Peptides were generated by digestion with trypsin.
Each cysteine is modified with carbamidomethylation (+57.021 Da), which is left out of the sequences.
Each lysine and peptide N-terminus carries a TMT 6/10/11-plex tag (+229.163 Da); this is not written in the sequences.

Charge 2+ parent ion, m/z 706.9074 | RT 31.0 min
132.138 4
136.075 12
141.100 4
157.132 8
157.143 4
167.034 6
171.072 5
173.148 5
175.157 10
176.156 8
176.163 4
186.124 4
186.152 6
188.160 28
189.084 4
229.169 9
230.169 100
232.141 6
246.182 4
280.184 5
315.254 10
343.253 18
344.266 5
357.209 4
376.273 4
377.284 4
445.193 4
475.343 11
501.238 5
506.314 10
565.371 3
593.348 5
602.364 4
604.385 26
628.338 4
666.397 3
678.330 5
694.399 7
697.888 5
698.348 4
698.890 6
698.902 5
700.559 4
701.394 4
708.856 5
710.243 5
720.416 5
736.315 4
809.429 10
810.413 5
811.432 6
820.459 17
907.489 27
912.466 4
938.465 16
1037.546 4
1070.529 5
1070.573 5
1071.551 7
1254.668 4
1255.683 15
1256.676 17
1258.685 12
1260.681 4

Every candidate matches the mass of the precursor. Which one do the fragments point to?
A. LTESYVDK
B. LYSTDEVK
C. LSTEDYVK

B = LYSTDEVK. Number of matched b and y ions: 4 for A, 12 for B and 6 for C.

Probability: 99%
Interpreted peaks: {"230.169": "cleaved tag", "907.489": "y6+", "604.385": "y3+", "343.253": "b1+", "820.459": "y5+", "938.465": "b6+", "136.075": "Imm-Y", "475.343": "y2+", "315.254": "a1+", "506.314": "b2+", "809.429": "b5+", "694.399": "b4+", "593.348": "b3+", "697.888": "parent-H2O++", "445.193": "int. TDEV", "376.273": "y1+", "701.394": "y4-H2O+", "1037.546": "b7+", "666.397": "a4+"}